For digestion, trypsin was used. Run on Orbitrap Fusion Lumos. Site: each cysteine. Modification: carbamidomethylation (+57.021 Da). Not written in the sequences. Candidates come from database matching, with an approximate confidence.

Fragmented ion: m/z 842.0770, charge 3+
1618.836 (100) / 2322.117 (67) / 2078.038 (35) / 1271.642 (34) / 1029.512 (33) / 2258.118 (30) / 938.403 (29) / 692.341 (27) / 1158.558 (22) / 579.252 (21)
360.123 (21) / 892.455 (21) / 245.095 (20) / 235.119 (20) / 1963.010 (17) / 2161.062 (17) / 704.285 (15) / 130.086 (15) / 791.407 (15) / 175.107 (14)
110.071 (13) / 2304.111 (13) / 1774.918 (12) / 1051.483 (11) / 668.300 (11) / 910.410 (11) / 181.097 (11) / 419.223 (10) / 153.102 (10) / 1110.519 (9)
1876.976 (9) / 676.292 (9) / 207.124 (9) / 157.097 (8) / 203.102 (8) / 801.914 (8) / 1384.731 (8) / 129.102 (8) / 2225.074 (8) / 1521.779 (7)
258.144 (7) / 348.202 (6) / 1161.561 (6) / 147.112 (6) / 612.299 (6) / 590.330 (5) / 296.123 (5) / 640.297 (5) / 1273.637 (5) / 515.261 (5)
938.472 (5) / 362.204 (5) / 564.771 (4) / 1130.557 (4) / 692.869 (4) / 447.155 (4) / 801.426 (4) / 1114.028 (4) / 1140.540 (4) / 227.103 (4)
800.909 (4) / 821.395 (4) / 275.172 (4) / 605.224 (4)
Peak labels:
147.112 y1 +K
275.172 y2 +Q
362.204 y3 +S
419.223 y4 +G
579.252 y5 +C
692.341 y6 +L
791.407 y7 +V
892.455 y8 +T
1029.512 y9 +H
515.261 y9++
1158.558 y10 +E
1271.642 y11 +L
1384.731 y12 +I
692.869 y12++
1521.779 y13 +H
1618.836 y14 +P
1774.918 y16 +GV
1963.010 y18 +ST
2078.038 y19 +D
2225.074 y20 +M(+15.99)
2322.117 y21 +P
1161.561 y21++
203.102 b2 +TT
129.102 y1-H2O
130.086 y1-NH3
258.144 y2-NH3
1140.540 y10-H2O
800.909 y14-H2O++
2161.062 y20-CH4SO
2258.118 y21-CH4SO
2304.111 y21-H2O
175.107 a2
157.097 internal GV
207.124 internal PH-CO
235.119 internal PH
245.095 internal PM(+15.99)
348.202 internal PHI
360.123 internal PM(+15.99)D
447.155 internal PM(+15.99)DS
590.330 internal PHILE
605.224 internal PM(+15.99)DSTG
110.071 H immonium
Peptide: TTPM(+15.99)DSTGVPHILEHTVLCGSQK - 99%
Mods: oxidation on M4
Error: -0.2 ppm
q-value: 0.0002
Precursor neutral mass: 2523.209 Da